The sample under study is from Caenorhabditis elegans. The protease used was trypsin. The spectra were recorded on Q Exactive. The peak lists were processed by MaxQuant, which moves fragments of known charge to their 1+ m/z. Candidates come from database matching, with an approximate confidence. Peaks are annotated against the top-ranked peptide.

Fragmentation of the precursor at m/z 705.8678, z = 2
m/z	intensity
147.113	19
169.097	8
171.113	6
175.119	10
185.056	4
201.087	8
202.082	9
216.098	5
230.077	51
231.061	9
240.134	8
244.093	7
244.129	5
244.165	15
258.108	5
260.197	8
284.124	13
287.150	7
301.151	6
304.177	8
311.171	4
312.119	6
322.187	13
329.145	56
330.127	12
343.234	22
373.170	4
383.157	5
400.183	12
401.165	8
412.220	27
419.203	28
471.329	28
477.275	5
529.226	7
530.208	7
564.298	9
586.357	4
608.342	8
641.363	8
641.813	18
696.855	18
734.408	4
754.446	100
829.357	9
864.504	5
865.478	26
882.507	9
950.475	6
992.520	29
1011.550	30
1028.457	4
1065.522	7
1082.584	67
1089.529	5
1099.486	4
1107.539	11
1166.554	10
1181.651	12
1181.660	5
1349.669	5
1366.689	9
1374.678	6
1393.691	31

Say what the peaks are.
147.11 -> y1 | 343.23 -> y3 | 471.33 -> y4 | 586.36 -> y5 | 754.45 -> y7 | 882.51 -> y8 | 1011.55 -> y9 | 1082.58 -> y10 | 1181.65 -> y11 | 230.08 -> b2 | 329.15 -> b3 | 400.18 -> b4 | 529.23 -> b5 | 865.48 -> y8-17 | 312.12 -> b3-17 | 383.16 -> b4-17 | 202.08 -> a2 | 301.15 -> a3 | 696.86 -> prec-18^2 | 169.10 -> int. PA | 171.11 -> int. VA | 201.09 -> int. AE | 244.13 -> int. DK | 258.11 -> int. EQ | 284.12 -> int. PAD | 412.22 -> int. PADK | 608.34 -> int. PADKPV

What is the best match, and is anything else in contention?
NDVAEQPADKPVK
Conf.: 99%

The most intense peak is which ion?
The peak at m/z 754.446 comes from y7, that is, the last 7 residues (PADKPVK), charge 1+.

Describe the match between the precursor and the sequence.
A theoretical m/z of 705.8648 puts the error at +4.2 ppm.

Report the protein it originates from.
CSD domain-containing protein (cey-1, O62213), residues 5 to 17.